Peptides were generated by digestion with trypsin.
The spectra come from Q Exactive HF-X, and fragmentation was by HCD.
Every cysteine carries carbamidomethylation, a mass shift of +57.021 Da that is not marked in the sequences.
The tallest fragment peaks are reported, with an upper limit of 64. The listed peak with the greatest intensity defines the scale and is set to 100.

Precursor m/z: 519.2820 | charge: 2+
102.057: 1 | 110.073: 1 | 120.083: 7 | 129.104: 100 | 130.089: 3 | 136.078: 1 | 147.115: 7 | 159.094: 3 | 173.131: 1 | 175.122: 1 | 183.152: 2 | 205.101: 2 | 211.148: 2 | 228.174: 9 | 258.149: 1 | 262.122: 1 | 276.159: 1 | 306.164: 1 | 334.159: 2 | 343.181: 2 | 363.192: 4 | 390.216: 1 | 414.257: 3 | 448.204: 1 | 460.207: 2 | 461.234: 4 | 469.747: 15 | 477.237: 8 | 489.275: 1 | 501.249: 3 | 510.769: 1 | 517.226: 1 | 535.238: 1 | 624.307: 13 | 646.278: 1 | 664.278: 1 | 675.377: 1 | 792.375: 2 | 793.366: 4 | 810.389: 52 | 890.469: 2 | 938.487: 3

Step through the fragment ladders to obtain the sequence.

Precursor m/z = 519.2820, charge = 2+, neutral mass = 1036.549 Da.

y-ion ladder, read starting at the C-terminus, from H2O plus a proton (19.018):
y1 147.115: +128.097 = K
y2 276.159: +129.044 = E
y3 363.192: +87.033 = S
y4 477.237: +114.045 = N
y5 624.307: +147.070 = F
y6 810.389: +186.082 = W
y7 938.487: +128.098 = K
End of the y ladder to MH+: 99.07 = V

From the N-terminus, the b series, with one proton (1.007) as its origin:
b2 228.174: +227.167 = a gap consistent with K + V
b3 414.257: +186.083 = W
b5 675.377: +261.120 = a gap consistent with F + N
MH+ minus water minus the last b ion: 344.17 = an unread stretch

The peptide matched here is VKWFNSEK; its mass is calculated as 1036.534 Da.

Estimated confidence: 99%
Matched peaks: y1 (147.115) | y2 (276.159) | y3 (363.192) | y4 (477.237) | y5 (624.307) | y6 (810.389) | y7 (938.487) | y7^2 (469.747) | b2 (228.174) | b3 (414.257) | b5 (675.377) | y1-18 (129.104) | y1-17 (130.089) | y2-18 (258.149) | y4-17 (460.207) | y6-18 (792.375) | y6-17 (793.366) | y7-17^2 (461.234) | b2-17 (211.148) | precursor-17^2 (510.769) | internal FN (262.122) | internal WF-28 (306.164) | internal WF (334.159) | internal WFN (448.204) | internal WFNS (535.238) | imm(E) (102.057) | imm(F) (120.083) | imm(W) (159.094)